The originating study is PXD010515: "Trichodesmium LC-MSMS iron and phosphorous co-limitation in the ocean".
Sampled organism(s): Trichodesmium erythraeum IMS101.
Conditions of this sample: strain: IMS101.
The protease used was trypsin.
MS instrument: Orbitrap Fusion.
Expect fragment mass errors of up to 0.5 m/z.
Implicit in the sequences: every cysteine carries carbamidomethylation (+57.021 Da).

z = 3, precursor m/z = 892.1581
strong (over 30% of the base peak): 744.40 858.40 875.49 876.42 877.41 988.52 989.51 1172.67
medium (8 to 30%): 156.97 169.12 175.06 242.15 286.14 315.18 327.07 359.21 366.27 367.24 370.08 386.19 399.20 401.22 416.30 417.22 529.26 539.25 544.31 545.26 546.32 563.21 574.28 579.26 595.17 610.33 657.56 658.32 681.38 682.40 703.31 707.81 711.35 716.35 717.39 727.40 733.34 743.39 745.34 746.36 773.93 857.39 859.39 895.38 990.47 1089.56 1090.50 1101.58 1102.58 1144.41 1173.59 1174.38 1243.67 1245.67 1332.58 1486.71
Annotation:
mz,ion
175.06,y1
242.15,b2
286.14,y2-17
386.19,b4
399.20,y3-17
416.30,y3
544.31,y4
574.28,b6
703.31,b7-18
716.35,b15(2+)
727.40,y6-17
744.40,y6
745.34,y6+i
858.40,y7-17
859.39,y7-17+i
875.49,y7
876.42,y7+i
988.52,y8
989.51,y8+i
1089.56,b11
1090.50,b11+i
1101.58,y9
1102.58,y9+i
1172.67,y10
1243.67,y11
1332.58,b14
1486.71,y14
Sequence: QLSGTSFATPVVSGVAALLMSLQLQR, 0.99
Formula: C118H200N32O36S | Monoisotopic mass: 2673.4524 Da | Share of listed intensity explained: 53% | Bond coverage: 15 of 25 | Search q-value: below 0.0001 | Species: Trichodesmium erythraeum | Stretches of unproven order: Q1-L2, S3-G4, T5-S6, F7-V11, S13-G14, S21-L22, L24-Q25